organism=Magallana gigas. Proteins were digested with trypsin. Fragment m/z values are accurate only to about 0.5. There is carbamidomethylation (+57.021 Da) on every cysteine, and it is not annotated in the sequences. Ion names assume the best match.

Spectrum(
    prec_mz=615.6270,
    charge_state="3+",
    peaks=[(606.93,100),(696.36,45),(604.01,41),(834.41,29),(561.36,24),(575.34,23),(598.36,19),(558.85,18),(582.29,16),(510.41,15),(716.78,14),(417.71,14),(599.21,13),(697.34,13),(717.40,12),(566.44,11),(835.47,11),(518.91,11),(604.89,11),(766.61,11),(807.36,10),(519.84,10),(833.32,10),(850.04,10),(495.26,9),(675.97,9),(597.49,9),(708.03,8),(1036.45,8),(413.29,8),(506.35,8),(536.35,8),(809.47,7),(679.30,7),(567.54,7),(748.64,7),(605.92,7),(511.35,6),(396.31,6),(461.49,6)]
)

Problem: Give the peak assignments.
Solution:
461.49	b8 2+
495.26	y4
518.91	b9 2+
536.35	b4
566.44	b10-H2O 2+
575.34	b10 2+
582.29	y5
675.97	b12 2+
679.30	y6-NH3
696.36	y6
697.34	y6 isotope
807.36	b7
809.47	y7
850.04	b15 2+
1036.45	b9

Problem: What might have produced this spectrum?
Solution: DKYEASLNDLNSYNAK, probability 99%

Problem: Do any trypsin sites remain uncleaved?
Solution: The enzyme failed to cut after K2, giving a count of 1.